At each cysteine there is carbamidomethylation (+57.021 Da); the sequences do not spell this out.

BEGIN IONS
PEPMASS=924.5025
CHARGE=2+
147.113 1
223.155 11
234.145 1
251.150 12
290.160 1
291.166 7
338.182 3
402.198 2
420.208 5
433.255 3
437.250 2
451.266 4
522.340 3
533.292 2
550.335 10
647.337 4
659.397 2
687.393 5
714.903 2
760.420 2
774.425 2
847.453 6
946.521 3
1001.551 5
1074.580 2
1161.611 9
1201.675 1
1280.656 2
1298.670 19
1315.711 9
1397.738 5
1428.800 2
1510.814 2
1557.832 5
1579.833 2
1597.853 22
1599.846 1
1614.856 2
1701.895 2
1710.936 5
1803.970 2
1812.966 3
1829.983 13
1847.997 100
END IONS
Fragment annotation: 147.11 y1 | 223.16 a2 | 234.15 y2 | 251.15 b2 | 291.17 y3 | 338.18 b3 | 402.20 y4-H2O | 420.21 y4 | 433.26 b4-H2O | 437.25 internal-SLVH | 451.27 b4 | 522.34 a5 | 533.29 y5 | 550.34 b5 | 647.34 y6 | 659.40 a6 | 687.39 b6 | 714.90 b13²⁺ | 760.42 y7 | 774.43 b7 | 847.45 y8 | 946.52 y9 | 1001.55 b9 | 1074.58 y10 | 1161.61 y11 | 1201.68 b11 | 1280.66 y12-H2O | 1298.67 y12 | 1315.71 b12 | 1397.74 y13 | 1428.80 b13 | 1510.81 y14 | 1557.83 b14 | 1579.83 y15-H2O | 1597.85 y15 | 1614.86 b15 | 1701.90 b16 | 1710.94 y16 | 1848.00 precursor
Putative IDs: {"HISLVHSQVSLNIEGSK": 0.99}
Mods: none
Molecular formula: C80H134N24O26
Theoretical neutral mass: 1846.9901 Da
Order not fixed by the main ion series: none

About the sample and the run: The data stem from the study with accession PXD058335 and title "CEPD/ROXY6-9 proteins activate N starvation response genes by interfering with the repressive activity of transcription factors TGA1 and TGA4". The sample under study is from Arabidopsis thaliana. The sample was digested using trypsin. The mass spectrometer used for acquisition was Q Exactive HF. The peak lists were processed by MaxQuant, which moves fragments of known charge to their 1+ m/z.